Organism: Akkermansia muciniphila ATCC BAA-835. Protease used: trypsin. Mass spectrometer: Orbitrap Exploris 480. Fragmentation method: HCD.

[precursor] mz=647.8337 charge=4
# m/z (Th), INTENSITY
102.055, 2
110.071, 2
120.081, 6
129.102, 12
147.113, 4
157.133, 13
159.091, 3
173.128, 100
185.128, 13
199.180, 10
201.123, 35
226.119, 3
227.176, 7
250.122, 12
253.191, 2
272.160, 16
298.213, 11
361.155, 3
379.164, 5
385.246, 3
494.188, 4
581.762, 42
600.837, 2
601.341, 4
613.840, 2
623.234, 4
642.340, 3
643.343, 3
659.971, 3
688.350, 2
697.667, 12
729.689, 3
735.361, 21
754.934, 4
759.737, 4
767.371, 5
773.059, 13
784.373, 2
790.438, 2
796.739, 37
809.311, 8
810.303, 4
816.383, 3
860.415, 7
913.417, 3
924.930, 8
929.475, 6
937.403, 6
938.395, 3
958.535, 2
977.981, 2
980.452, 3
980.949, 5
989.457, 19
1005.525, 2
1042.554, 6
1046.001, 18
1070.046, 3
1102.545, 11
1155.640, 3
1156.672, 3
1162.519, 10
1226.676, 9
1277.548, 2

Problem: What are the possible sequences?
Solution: SLALLLEEWKKDPQKWEDECK
Conf.: very strong
Close rivals: none

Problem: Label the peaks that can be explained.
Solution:
ion	m/z
y1	147.113
y2	250.122
y3	379.164
y4	494.188
y5	623.234
y6	809.311
y7	937.403
y9	1162.519
y9 2+	581.762
y10	1277.548
y12 2+	767.371
y13 2+	860.415
y14 2+	924.930
y15 2+	989.457
y15 3+	659.971
y16 2+	1046.001
y16 3+	697.667
y17 2+	1102.545
y17 3+	735.361
y18 3+	773.059
y19 3+	796.739
b2	201.123
b3	272.160
b4	385.246
y1-H2O	129.102
y3-H2O	361.155
y15-H2O 2+	980.452
y15-NH3 2+	980.949
a2	173.128
internal-LA-CO	157.133
internal-LA	185.128
internal-LL-CO	199.180
internal-PQ	226.119
internal-LL	227.176
internal-LAL	298.213
imm(E)	102.055
imm(W)	159.091

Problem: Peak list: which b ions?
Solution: b2, b3 and b4.

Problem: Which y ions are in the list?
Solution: y1, y2, y3, y4, y5, y6, y7, y9, y10, y12, y13, y14, y15, y16, y17, y18 and y19.